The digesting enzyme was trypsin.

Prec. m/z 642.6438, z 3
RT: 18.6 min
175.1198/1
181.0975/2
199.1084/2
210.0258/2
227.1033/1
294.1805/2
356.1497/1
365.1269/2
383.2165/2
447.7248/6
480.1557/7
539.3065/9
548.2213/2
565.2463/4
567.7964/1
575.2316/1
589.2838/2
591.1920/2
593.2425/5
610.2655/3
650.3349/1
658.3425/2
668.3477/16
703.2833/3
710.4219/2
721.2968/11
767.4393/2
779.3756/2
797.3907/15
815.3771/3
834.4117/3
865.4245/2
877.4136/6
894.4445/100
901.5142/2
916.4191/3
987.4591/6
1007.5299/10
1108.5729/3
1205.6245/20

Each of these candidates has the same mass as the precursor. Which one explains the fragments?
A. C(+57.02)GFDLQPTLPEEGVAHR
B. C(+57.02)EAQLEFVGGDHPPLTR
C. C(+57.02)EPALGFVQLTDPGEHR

Selected: A, C(+57.02)GFDLQPTLPEEGVAHR. For the b and y ions, the match counts are 14 for A, 1 for B and 1 for C.

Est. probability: 0.99
Ion assignments: 175.12 -> y_1, 181.10 -> int(PT-H2O), 199.11 -> int(PT), 227.10 -> int(PE), 365.13 -> b_3, 383.22 -> y_3, 447.72 -> y_8²⁺, 480.16 -> b_4, 539.31 -> y_5, 565.25 -> a_5, 575.23 -> b_5-H2O, 593.24 -> b_5, 650.33 -> y_6-H2O, 658.34 -> y_12-H2O²⁺, 668.35 -> y_6, 703.28 -> b_6-H2O, 721.30 -> b_6, 779.38 -> y_7-H2O, 797.39 -> y_7, 877.41 -> y_8-NH3, 894.44 -> y_8, 1007.53 -> y_9, 1108.57 -> y_10, 1205.62 -> y_11